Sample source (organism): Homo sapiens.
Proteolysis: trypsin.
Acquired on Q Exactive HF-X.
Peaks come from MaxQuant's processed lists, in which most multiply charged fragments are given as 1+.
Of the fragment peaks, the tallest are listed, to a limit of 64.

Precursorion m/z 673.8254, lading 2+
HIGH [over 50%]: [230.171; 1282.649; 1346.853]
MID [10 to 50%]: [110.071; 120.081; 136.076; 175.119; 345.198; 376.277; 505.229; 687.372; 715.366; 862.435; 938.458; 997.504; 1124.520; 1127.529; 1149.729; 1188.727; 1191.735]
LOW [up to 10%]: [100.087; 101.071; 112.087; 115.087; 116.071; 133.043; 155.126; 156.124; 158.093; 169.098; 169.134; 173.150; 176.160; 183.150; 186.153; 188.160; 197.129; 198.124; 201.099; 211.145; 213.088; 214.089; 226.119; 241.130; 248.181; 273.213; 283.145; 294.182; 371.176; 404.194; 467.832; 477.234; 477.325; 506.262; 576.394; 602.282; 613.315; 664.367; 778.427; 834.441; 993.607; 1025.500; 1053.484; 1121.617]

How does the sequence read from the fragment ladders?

Precursor (2+) at m/z 673.8254: neutral mass 1345.636 Da.

b series | from N-terminus | start H+ (1.007):
b1 345.198: +344.191 = D with the terminal +229.16
b2 505.229: +160.031 = C(+57.02)
b3 602.282: +97.053 = P
b4 715.366: +113.084 = L/I
b5 862.435: +147.069 = F
b6 1025.500: +163.065 = Y
Last b -> MH+ - H2O (whole peptide): 303.13 = a gap, perhaps M(+15.99) + R

Result: (tmt)-DC(cam)PLFY[303.13], incomplete where a mass is shown. L is written for L/I.

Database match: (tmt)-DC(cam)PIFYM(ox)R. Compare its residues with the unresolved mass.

- M(ox)R: calculated 303.137, observed 303.13
The peptide's calculated mass is 1345.636 Da.

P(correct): 0.99
Fragment annotation:
| m/z | ion |
|---|---|
| 112.087 | immonium R-NH3 |
| 120.081 | immonium F |
| 133.043 | immonium C(cam) |
| 136.076 | immonium Y |
| 158.093 | y1-NH3 |
| 175.119 | y1 |
| 230.171 | whole tag |
| 345.198 | b1 |
| 371.176 | int(C(cam)PI) |
| 477.234 | a2 |
| 505.229 | b2 |
| 602.282 | b3 |
| 687.372 | a4 |
| 715.366 | b4 |
| 778.427 | y6-CH4SO |
| 834.441 | a5 |
| 862.435 | b5 |
| 938.458 | y7-CH4SO |
| 997.504 | a6 |
| 1025.500 | b6 |